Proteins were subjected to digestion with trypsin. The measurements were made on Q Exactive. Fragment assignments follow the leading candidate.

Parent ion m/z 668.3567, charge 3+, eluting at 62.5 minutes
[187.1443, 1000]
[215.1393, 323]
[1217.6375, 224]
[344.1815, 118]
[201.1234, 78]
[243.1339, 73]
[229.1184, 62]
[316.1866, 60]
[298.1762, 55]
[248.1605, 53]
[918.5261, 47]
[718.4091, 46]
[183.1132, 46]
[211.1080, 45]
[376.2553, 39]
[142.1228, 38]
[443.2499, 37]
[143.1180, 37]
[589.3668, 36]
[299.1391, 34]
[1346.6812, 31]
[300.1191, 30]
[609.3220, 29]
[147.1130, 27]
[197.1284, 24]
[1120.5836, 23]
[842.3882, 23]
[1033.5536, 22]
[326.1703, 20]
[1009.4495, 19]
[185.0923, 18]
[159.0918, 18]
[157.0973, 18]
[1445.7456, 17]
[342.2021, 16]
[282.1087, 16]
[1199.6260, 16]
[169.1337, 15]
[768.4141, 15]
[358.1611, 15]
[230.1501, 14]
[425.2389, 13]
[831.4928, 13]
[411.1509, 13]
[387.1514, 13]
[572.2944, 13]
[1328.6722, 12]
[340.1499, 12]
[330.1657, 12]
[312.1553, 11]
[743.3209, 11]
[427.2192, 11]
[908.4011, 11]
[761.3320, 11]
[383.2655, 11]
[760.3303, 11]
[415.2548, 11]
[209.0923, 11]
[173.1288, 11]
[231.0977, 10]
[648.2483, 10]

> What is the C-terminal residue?
Lysine, written K.

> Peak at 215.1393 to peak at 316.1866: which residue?
The separation is 101.0473, consistent with threonine (T) at residue mass 101.0477.

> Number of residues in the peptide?
Peptide length = 18 residues.

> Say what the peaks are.
147.1130 -> y1 +K, 248.1605 -> y2 +T, 376.2553 -> y3 +K, 589.3668 -> y5 +NV, 718.4091 -> y6 +E, 831.4928 -> y7 +I, 918.5261 -> y8 +S, 1033.5536 -> y9 +D, 1120.5836 -> y10 +S, 1217.6375 -> y11 +P, 609.3220 -> y11++, 1346.6812 -> y12 +E, 1445.7456 -> y13 +V, 215.1393 -> b2 +TI, 316.1866 -> b3 +T, 230.1501 -> y2-H2O, 1199.6260 -> y11-H2O, 1328.6722 -> y12-H2O, 197.1284 -> b2-H2O, 298.1762 -> b3-H2O, 768.4141 -> b7-H2O, 187.1443 -> a2, 157.0973 -> int PS-CO, 173.1288 -> int SI-CO, 183.1132 -> int SI-H2O, 185.0923 -> int PS, 201.1234 -> int SI, 211.1080 -> int EV-H2O, 229.1184 -> int EV, 243.1339 -> int LE, 282.1087 -> int PSD-H2O, 300.1191 -> int PSD, 312.1553 -> int SIE-H2O, 326.1703 -> int VEP, 330.1657 -> int SIE, 340.1499 -> int EVE-H2O, 342.2021 -> int LEV, 344.1815 -> int TLE, 358.1611 -> int EVE, 387.1514 -> int PSDS, 443.2499 -> int TLEV

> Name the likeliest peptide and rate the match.
TITLEVEPSDSIENVKTK
Reliability: high, 99%

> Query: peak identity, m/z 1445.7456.
At m/z 1445.7456 the ion is y13, which denotes the last 13 residues (VEPSDSIENVKTK), charge 1+.

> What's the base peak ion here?
The peak at m/z 187.1443 is the ion a2, which here means the first 2 residues (TI), charge 1+, minus CO.